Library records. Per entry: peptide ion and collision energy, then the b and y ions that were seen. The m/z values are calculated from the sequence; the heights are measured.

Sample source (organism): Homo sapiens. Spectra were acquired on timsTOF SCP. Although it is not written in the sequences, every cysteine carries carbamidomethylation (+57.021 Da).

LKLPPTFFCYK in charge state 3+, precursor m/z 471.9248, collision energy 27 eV
310.176 56 y2
452.323 100 b4
470.207 79 y3
549.376 74 b5
617.275 84 y4
650.424 60 b6
764.344 13 y5
797.492 16 b7
962.444 68 y7

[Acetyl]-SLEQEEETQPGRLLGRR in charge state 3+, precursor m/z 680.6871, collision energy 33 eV
243.134 56 b2
372.177 48 b3
388.242 18 y3
414.270 65 y7²⁺
462.796 100 y8²⁺
500.235 38 b4
501.326 15 y4
526.825 35 y9²⁺
577.349 93 y10²⁺
614.410 44 y5
629.278 33 b5
641.871 68 y11²⁺
706.392 77 y12²⁺
758.320 54 b6
770.913 65 y13²⁺
826.910 82 b14²⁺
834.942 53 y14²⁺
899.464 93 y15²⁺
956.006 41 y16²⁺

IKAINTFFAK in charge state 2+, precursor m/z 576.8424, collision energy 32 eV
218.150 64 y2
242.186 55 b2
313.223 36 b3
365.218 66 y3
426.307 38 b4
512.287 60 y4
613.334 35 y5
641.398 39 b6
727.377 33 y6
788.466 51 b7
840.461 39 y7
911.499 100 y8
1006.572 7 b9

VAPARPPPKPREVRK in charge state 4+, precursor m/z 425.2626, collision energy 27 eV
392.743 83 y6²⁺
402.282 43 y3
505.317 100 y8²⁺
531.325 17 y4
553.843 43 y9²⁺
602.370 98 y10²⁺
680.420 17 y11²⁺
784.479 57 y6